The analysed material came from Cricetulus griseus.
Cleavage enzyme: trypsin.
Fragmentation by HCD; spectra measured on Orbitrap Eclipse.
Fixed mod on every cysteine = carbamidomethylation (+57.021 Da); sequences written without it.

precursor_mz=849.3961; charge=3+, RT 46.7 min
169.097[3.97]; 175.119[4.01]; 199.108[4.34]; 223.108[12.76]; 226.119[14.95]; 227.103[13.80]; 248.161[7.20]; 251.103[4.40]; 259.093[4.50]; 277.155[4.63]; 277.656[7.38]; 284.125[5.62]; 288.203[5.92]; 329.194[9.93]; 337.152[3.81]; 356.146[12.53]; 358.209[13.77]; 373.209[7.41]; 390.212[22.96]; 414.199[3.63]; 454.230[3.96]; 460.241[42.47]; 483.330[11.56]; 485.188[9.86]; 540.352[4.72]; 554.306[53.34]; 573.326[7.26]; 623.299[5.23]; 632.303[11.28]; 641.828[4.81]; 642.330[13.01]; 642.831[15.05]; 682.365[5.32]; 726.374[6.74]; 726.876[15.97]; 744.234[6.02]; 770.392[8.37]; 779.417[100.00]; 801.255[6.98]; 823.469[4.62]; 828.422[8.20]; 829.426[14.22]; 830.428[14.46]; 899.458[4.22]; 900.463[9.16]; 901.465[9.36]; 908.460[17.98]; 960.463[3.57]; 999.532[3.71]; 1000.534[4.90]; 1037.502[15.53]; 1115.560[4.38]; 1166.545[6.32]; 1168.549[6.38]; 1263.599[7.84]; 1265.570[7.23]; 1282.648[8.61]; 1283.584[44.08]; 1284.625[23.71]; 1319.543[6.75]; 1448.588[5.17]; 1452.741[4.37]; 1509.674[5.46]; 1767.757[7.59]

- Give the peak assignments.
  {"y7": 779.417, "y5": 554.306, "b13": 1283.584, "y7++": 390.212, "y8": 908.460, "y9": 1037.502, "int PQ": 226.119, "int PE": 227.103, "int PEE": 356.146, "b5": 483.330, "y11++": 632.303, "y3": 329.194, "int PEEE": 485.188, "y11": 1263.599, "b17": 1767.757, "y5++": 277.656, "b13-H2O": 1265.570, "b12": 1168.549, "y10": 1166.545, "int PGE": 284.125, "b15": 1509.674, "y6": 682.365, "y11-H2O++": 623.299, "b6": 540.352, "b9": 823.469, "int EE": 259.093, "int PE-CO": 199.108, "y1": 175.119}

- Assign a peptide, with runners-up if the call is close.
  KLAGLGPGEDDDDPEEEPQPQGPR
Match confidence: almost certain
Alternatives: n/a

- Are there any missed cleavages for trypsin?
  Missed cleavage count: 1; located after K1.

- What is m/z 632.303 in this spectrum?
  m/z 632.303 is y11++: the last 11 residues (PEEEPQPQGPR), charge 2+.

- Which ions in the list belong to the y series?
  y1, y3, y5, y6, y7, y8, y9, y10 and y11.

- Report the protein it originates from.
  Dehydrogenase/reductase SDR family member 13 (Dhrs13, A0A9J7GD64), residues 309 to 332; number of other genes with the same peptide: 1.